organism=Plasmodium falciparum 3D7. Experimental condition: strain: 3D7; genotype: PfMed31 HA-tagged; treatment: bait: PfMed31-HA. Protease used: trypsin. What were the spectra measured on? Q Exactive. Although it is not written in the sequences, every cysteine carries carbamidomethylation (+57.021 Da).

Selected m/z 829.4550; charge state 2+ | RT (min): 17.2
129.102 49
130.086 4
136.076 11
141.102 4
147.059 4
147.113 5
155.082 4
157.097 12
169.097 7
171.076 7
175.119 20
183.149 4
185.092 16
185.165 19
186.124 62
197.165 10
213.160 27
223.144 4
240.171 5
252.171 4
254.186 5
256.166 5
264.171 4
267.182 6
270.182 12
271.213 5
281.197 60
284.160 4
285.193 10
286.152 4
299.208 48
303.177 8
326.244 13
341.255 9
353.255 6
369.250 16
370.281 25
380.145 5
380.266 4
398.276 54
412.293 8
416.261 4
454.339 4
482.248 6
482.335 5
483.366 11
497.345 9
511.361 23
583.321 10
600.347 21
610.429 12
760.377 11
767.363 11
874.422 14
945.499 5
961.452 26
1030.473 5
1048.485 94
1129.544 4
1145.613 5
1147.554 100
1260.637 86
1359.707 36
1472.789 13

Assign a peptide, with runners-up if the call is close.
GKLVIVSSNCPSIQR (confidence 0.99)

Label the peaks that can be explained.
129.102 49 ?
130.086 4 ?
136.076 11 ?
141.102 4 ?
147.059 4 ?
147.113 5 ?
155.082 4 ?
157.097 12 internal PS-CO
169.097 7 b2-NH3
171.076 7 ?
175.119 20 y1
183.149 4 ?
185.092 16 internal PS
185.165 19 internal LV-CO
186.124 62 b2
197.165 10 ?
213.160 27 internal LV
223.144 4 ?
240.171 5 ?
252.171 4 ?
254.186 5 ?
256.166 5 ?
264.171 4 ?
267.182 6 ?
270.182 12 ?
271.213 5 a3
281.197 60 b3-H2O
284.160 4 ?
285.193 10 ?
286.152 4 y2-NH3
299.208 48 b3
303.177 8 y2
326.244 13 internal LVI
341.255 9 internal KLV
353.255 6 ?
369.250 16 ?
370.281 25 a4
380.145 5 ?
380.266 4 b4-H2O
398.276 54 b4
412.293 8 ?
416.261 4 y3
454.339 4 internal KLVI
482.248 6 ?
482.335 5 ?
483.366 11 a5
497.345 9 ?
511.361 23 b5
583.321 10 y5-NH3
600.347 21 y5
610.429 12 b6
760.377 11 y6
767.363 11 ?
874.422 14 y7
945.499 5 ?
961.452 26 y8
1030.473 5 y9-H2O
1048.485 94 y9
1129.544 4 y10-H2O
1145.613 5 ?
1147.554 100 y10
1260.637 86 y11
1359.707 36 y12
1472.789 13 y13

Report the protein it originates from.
60S ribosomal protein L30e, putative (PF3D7_1019400, Q8IJK8), residues 42 to 56.